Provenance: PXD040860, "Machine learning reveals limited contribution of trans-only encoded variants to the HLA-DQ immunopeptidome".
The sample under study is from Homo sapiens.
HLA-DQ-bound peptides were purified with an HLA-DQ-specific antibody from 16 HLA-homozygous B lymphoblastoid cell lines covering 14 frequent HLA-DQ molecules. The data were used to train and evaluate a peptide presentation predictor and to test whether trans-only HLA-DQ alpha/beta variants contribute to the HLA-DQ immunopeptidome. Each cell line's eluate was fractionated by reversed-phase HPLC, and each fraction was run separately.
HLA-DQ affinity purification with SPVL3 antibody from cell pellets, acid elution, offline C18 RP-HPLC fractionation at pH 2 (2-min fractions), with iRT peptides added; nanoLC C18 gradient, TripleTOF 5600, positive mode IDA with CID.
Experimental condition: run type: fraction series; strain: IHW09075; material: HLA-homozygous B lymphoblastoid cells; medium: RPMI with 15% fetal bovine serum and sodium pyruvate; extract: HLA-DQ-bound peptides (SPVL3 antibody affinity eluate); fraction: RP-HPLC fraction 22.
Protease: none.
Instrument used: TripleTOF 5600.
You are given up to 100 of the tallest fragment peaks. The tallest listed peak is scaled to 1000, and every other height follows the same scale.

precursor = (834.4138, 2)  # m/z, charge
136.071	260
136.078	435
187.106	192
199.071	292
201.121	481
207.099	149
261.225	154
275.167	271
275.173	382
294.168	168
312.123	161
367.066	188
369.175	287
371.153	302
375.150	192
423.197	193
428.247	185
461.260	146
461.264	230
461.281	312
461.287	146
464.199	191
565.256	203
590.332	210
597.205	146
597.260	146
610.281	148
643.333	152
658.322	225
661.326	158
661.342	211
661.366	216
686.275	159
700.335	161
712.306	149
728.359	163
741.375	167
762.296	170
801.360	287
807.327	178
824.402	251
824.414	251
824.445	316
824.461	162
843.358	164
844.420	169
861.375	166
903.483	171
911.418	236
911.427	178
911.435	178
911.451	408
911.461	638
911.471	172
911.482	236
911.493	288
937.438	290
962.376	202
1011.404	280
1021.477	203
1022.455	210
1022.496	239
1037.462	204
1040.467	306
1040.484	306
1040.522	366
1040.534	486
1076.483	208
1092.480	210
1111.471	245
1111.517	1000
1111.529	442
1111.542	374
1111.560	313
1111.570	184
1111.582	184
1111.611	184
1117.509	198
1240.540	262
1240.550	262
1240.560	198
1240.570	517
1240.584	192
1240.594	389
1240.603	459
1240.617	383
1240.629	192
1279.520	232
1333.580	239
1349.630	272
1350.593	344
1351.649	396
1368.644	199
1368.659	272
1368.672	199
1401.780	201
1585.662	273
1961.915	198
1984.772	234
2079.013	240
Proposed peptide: VSIQEAESYAESVGAK
Est. probability: 99%
Modified residues: none
Error: +4.8 ppm
Cleavages seen: 11 of 15
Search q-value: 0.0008
Protein match: Ras-related protein Rab-21 (RAB21, Q9UL25)
Location: 142-157
Organism: Homo sapiens
Stretches of unproven order: V1-S2, S12-V13, G14-K16
Fragment matches: 136.078 -> imm(Y), 187.106 -> b2, 201.121 -> y2-NH3, 275.173 -> y3, 428.247 -> b4, 461.264 -> y5, 590.332 -> y6, 643.333 -> y7-H2O, 661.342 -> y7, 741.375 -> y14²⁺, 824.414 -> y8, 844.420 -> b8, 911.451 -> y9, 1022.496 -> y10-H2O, 1040.484 -> y10, 1111.529 -> y11, 1240.570 -> y12, 1350.593 -> y13-H2O, 1351.649 -> y13-NH3, 1368.644 -> y13